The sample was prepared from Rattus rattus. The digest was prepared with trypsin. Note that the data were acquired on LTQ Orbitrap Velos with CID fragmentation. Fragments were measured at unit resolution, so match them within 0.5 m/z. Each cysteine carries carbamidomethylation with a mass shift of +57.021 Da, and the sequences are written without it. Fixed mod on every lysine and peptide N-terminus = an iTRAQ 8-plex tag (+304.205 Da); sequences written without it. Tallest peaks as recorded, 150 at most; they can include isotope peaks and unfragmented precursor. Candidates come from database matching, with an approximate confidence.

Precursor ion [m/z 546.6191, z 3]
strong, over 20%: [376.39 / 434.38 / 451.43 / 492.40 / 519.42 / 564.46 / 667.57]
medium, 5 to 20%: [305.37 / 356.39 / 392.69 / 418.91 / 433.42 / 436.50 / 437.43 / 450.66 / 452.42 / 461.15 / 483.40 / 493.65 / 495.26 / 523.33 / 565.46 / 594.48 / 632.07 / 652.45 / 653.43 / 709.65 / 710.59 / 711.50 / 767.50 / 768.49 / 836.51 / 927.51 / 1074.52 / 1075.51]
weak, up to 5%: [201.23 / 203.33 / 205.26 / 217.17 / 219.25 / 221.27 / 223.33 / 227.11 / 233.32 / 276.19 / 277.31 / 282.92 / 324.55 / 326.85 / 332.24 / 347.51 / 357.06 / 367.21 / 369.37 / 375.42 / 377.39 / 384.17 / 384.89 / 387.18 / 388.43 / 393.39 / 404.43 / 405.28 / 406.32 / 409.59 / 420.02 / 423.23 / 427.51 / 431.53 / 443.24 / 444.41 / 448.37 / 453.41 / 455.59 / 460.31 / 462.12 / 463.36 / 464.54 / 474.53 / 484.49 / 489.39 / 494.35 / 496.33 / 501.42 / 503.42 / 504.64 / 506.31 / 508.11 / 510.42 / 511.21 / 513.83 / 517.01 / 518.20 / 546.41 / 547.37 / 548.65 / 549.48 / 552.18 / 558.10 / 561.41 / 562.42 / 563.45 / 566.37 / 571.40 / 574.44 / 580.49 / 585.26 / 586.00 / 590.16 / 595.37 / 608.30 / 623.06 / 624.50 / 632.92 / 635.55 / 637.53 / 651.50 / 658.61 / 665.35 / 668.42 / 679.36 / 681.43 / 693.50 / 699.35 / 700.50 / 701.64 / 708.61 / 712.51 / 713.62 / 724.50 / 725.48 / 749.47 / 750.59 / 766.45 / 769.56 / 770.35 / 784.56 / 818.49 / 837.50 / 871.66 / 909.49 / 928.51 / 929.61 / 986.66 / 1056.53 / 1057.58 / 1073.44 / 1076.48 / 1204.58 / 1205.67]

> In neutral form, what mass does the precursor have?
Take the m/z, subtract 1.00728, multiply what remains by 3, and you get 1636.835 Da.

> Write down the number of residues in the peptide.
Residues: 8.

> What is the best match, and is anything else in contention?
  AFEDCM[Oxidation]LK | near certain

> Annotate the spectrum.
282.92 (y2++), 356.39 (y3++), 376.39 (b1), 377.39 (b1 M+1), 433.42 (y1-H2O), 434.38 (y1-NH3), 436.50 (y4++), 451.43 (y1), 452.42 (y1 M+1), 493.65 (y5++), 523.33 (b2), 564.46 (y2), 565.46 (y2 M+1), 594.48 (b7++), 632.07 (y7++), 652.45 (b3), 653.43 (b3 M+1), 711.50 (y3), 712.51 (y3 M+1), 767.50 (b4), 768.49 (b4 M+1), 927.51 (b5), 928.51 (b5 M+1), 1056.53 (b6-H2O), 1057.58 (b6-H2O M+1), 1074.52 (b6), 1075.51 (b6 M+1)